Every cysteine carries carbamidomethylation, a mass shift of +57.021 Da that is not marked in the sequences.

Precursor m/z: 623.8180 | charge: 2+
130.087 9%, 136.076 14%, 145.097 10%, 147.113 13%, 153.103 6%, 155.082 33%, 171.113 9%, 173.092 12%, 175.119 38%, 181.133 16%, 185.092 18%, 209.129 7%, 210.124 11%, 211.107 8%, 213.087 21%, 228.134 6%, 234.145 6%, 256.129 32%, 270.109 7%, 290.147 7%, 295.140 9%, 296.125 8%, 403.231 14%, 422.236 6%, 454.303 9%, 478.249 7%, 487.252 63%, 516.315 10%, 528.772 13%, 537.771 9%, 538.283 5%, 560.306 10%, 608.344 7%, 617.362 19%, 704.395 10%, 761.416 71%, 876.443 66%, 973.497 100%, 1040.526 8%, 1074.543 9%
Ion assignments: 175.119 = y1 +R, 290.147 = y2 +D, 403.231 = y3 +L, 516.315 = y4 +I, 617.362 = y5 +T, 704.395 = y6 +S, 761.416 = y7 +G, 876.443 = y8 +D, 973.497 = y9 +P, 487.252 = y9(2+), 1074.543 = y10 +T, 537.771 = y10(2+), 173.092 = b2 +AT, 478.249 = y9-H2O(2+), 528.772 = y10-H2O(2+), 155.082 = b2-H2O, 256.129 = b3-H2O, 145.097 = a2, 185.092 = PD-CO internal, 213.087 = PD internal, 270.109 = PDG internal
Best hit: ATTPDGSTILDR
Certainty: 0.99
Mods: none
Molecular formula: C51H87N15O21
Calculated monoisotopic mass: 1245.6201 Da
Precursor mass error: +1.1 ppm
Explained intensity: 78%
Backbone bonds with an ion: 10 of 11
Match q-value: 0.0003
Source protein: COP9 signalosome complex subunit 4 (A0A8R2R4I3)
Residues whose order the peaks leave open: A1-T2

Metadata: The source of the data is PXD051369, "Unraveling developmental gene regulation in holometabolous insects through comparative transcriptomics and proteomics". The sample is from Bombyx mori. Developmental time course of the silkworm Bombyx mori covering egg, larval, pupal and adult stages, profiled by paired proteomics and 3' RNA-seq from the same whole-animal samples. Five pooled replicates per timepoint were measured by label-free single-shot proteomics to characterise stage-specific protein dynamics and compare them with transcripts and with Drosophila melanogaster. Recorded for this sample: material: whole animal; time: egg, freshly laid (white); stage: egg. Protease used: trypsin. Peptides were fragmented with HCD and the spectra were recorded on Orbitrap Exploris 480.